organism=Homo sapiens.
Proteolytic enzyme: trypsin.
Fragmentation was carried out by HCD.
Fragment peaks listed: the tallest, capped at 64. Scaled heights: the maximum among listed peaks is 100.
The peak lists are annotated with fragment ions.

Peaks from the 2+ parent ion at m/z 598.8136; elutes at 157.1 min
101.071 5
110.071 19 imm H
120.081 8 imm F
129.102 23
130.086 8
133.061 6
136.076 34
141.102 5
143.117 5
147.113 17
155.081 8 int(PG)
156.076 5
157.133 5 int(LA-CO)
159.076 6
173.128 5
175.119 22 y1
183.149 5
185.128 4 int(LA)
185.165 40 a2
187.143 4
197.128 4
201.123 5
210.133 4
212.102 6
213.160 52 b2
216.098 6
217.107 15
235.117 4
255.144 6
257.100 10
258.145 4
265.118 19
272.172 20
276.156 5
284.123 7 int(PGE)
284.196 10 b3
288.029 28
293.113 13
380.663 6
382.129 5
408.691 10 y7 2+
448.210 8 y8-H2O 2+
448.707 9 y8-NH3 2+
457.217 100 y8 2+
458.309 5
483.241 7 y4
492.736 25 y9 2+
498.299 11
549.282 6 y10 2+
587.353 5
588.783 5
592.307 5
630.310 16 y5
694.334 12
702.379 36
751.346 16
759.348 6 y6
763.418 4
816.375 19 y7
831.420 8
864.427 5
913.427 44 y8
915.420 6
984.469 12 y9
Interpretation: VLAPGEFGNHR
Confidence in the match: 99%
Mods: none
Formula: C53H81N17O15
Calculated mass: 1195.6098 Da
Matched intensity: 52%
Cleavages seen: 8 of 10
Protein: BMP-2-inducible protein kinase (BMP2K, Q9NSY1)
Observed mass: 1195.613 Da
Residues whose order the peaks leave open: G8-H10